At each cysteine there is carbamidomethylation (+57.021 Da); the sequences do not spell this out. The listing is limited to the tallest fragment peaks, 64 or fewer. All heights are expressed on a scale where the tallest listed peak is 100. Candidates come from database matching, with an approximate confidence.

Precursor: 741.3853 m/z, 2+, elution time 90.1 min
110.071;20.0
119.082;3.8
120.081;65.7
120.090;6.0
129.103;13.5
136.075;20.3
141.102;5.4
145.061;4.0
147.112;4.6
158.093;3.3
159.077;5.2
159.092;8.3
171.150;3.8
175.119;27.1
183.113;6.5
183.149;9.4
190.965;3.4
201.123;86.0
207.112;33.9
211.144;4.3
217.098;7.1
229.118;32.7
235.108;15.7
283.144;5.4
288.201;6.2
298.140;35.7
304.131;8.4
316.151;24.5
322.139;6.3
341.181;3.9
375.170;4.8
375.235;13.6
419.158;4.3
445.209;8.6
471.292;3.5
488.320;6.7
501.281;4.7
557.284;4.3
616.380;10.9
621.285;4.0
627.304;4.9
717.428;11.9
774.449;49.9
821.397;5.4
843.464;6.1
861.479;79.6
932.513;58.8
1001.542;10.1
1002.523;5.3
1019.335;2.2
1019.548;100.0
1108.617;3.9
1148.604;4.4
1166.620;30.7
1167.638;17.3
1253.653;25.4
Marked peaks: {"175.119": "y1 +R", "288.201": "y2 +L", "375.235": "y3 +S", "488.320": "y4 +L", "616.380": "y5 +Q", "717.428": "y6 +T", "774.449": "y7 +G", "861.479": "y8 +S", "932.513": "y9 +A", "1019.548": "y10 +S", "1166.620": "y11 +F", "1253.653": "y12 +S", "229.118": "b2 +N(deam)L", "316.151": "b3 +S", "621.285": "b6 +FSA", "158.093": "y1-NH3", "471.292": "y4-NH3", "843.464": "y8-H2O", "1001.542": "y10-H2O", "1002.523": "y10-NH3", "1148.604": "y11-H2O", "298.140": "b3-H2O", "445.209": "b4-H2O", "201.123": "a2", "145.061": "int SG", "159.077": "int SA", "207.112": "int SF-CO", "217.098": "int SF-H2O", "235.108": "int SF", "304.131": "int SFS-H2O", "322.139": "int SFS", "120.081": "immonium F"}
Rank 1: N(deam)LSFSASGTQLSLR (98%)
Mods: deamidation on N1; Mass error: +2.6 ppm; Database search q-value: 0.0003; Protein match: Ephrin type-A receptor 1 (EPHA1, P21709); Neutral mass: 1480.756 Da; Residues whose order the peaks leave open: N1-L2

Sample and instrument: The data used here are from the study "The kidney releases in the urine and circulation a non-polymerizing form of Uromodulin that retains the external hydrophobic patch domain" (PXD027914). The origin of the sample is Homo sapiens. Sample details: material: urine; method: Orbitrap Exploris 480, FAIMS 3 compensation voltages, 180 min gradient. The proteins underwent trypsin digestion. Fragmentation | HCD.